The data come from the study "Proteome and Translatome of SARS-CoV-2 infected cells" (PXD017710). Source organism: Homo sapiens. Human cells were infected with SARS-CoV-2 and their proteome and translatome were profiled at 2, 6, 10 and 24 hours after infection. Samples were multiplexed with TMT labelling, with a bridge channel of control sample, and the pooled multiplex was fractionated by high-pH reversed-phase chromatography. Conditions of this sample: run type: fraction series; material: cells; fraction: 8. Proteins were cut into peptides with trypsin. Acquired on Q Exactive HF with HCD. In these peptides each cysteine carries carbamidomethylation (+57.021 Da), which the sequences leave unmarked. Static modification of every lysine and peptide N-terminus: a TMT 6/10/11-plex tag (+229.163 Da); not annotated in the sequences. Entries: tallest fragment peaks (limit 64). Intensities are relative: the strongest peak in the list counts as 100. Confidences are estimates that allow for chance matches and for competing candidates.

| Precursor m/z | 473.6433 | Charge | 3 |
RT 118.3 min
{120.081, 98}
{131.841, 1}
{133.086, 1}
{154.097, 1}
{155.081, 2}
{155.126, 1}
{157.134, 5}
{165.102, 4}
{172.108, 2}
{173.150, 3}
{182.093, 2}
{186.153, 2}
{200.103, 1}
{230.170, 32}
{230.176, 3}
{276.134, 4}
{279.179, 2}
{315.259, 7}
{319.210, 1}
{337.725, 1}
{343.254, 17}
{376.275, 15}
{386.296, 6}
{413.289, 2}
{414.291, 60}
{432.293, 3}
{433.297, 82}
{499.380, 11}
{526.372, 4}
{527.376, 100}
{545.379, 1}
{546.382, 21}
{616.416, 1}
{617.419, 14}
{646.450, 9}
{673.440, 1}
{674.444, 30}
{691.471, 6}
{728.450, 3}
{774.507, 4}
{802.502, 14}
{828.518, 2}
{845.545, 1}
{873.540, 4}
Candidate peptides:
1) LALFQAIGK (99%)
Modifications: only the fixed ones
Calculated monoisotopic mass: 1417.9063 Da
Error: +1.3 ppm
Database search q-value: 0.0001
Species: Homo sapiens
Neutral mass: 1417.908 Da
Fragment annotation: 120.081 immonium F, 172.108 internal QA-CO, 200.103 internal QA, 230.170 cleaved tag, 276.134 internal FQ, 315.259 a1, 343.254 b1, 376.275 y1, 386.296 a2, 414.291 b2, 433.297 y2, 499.380 a3, 527.376 b3, 546.382 y3, 617.419 y4, 646.450 a4, 674.444 b4, 728.450 y5-NH3, 774.507 a5, 802.502 b5, 845.545 a6, 873.540 b6